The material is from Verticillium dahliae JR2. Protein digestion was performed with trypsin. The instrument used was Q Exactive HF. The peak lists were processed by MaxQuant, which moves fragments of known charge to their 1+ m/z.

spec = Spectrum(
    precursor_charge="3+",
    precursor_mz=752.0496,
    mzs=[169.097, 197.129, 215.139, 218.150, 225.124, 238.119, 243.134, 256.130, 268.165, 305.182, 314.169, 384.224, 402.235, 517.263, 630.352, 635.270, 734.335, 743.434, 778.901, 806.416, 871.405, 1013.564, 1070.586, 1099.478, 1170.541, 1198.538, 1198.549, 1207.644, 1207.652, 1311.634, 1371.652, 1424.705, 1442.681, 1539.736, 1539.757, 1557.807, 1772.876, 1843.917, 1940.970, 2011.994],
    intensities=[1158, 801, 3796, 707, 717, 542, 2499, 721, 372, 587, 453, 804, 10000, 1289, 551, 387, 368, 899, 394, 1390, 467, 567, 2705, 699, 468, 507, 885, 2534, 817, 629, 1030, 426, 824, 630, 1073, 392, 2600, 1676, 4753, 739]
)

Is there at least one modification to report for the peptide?
The answer is no.

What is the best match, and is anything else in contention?
1) ELAPASESYVHGGNVLIDPSAK 0.99

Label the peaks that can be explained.
169.10: int(AP); 215.14: a2; 218.15: y2; 225.12: b2-H2O; 238.12: int(PAS-H2O); 243.13: b2; 256.13: int(PAS); 305.18: y3; 314.17: b3; 384.22: y4-H2O; 402.24: y4; 517.26: y5; 630.35: y6; 635.27: int(PASESY); 743.43: y7; 778.90: y15++; 1013.56: y10; 1070.59: y11; 1207.64: y12; 1772.88: y17; 1843.92: y18; 1940.97: y19; 2011.99: y20

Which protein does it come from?
Mannose-1-phosphate guanyltransferase (BJF96_g2840, A0A2J8D1J9), residues 244 to 265.

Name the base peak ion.
The annotation at m/z 402.235 is y4, which stands for the last 4 residues (PSAK), charge 1+.

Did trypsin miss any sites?
No, none.